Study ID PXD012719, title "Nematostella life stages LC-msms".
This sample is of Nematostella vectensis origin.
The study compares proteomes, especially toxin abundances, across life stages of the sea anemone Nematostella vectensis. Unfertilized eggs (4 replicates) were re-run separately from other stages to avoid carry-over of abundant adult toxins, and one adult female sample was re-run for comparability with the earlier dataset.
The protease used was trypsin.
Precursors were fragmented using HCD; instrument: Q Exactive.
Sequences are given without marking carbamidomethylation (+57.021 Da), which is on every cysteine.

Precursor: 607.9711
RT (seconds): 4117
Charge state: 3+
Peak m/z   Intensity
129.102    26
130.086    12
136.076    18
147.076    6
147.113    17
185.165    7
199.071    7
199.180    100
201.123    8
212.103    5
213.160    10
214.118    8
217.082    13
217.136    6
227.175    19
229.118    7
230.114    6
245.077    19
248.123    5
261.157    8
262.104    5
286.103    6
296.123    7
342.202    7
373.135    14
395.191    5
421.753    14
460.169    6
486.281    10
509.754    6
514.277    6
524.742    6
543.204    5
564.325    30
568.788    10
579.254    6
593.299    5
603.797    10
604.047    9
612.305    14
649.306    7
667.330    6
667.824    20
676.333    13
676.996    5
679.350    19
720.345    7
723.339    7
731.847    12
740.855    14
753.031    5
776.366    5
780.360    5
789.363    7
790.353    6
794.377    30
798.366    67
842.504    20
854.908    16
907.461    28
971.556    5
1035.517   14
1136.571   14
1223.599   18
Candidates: {"LLDEQSTQIDDFRNK": "firm"}
PTMs: none
Molecular formula: C77H124N22O29
Theoretical neutral mass: 1820.8905 Da
Precursor error: +0.6 ppm
Share of listed intensity explained: 74%
Protein match: Tropomyosin (NEMVEDRAFT_v1g109978, A7S9G3)
Organism: Nematostella vectensis
Assigned peaks: 129.102 y1-H2O, 130.086 y1-NH3, 147.113 y1, 199.180 a2, 201.123 internal-LD-CO, 212.103 internal-TQ-H2O, 217.082 internal-DE-CO, 227.175 b2, 229.118 internal-LD, 230.114 internal-TQ, 245.077 internal-DE, 261.157 y2, 342.202 b3, 373.135 internal-DEQ, 460.169 internal-DEQS, 509.754 y8-NH3++, 564.325 y4, 568.788 y9++, 603.797 y10-NH3++, 612.305 y10++, 667.330 y11-H2O++, 667.824 y11-NH3++, 676.333 y11++, 679.350 y5, 731.847 y12-H2O++, 740.855 y12++, 776.366 y6-H2O, 789.363 y13-H2O++, 794.377 y6, 798.366 y13++, 854.908 y14++, 907.461 y7, 1035.517 y8, 1136.571 y9, 1223.599 y10